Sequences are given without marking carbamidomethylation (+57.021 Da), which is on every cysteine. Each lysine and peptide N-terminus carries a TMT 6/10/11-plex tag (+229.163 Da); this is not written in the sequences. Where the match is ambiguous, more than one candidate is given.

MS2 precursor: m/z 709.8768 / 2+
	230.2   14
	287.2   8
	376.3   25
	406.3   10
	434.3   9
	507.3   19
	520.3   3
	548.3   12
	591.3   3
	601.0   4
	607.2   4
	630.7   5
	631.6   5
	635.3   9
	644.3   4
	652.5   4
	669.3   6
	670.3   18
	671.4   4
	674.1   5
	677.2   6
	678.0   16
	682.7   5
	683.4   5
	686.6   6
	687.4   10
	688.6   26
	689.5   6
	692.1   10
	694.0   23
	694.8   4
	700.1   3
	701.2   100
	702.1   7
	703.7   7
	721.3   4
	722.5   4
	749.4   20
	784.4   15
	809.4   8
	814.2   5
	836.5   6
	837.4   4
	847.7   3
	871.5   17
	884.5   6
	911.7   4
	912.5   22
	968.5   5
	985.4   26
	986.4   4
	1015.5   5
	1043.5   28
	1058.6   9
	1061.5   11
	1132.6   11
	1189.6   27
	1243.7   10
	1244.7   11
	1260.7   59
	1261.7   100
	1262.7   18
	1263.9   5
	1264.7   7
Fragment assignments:
376.3	y_1
507.3	y_2
670.3	y_3
784.4	y_4
871.5	y_5
985.4	y_6
1132.6	y_7
287.2	b_1
434.3	b_2
548.3	b_3
635.3	b_4
749.4	b_5
912.5	b_6
1043.5	b_7
968.5	y_6-NH3
406.3	a_2
520.3	a_3
884.5	a_6
1015.5	a_7
701.2	parent-H2O++
671.4	y_3 M+1
986.4	y_6 M+1
Hits: {"GFNSNYMK": 0.99}
PTMs: only the fixed ones
Bonds covered: 7 of 7
Organism: Rattus norvegicus

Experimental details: Organism of origin: Rattus norvegicus. The sample: strain: Han Wistar (RjHan:WI); time: 12 weeks on diet; diet: CDAA and CSAA animals mixed in one TMT plex. Cleaved with trypsin. Mass spectrometer: Orbitrap Fusion Lumos. Fragmentation method: CID. Fragments were measured at unit resolution, so match them within 0.5 m/z.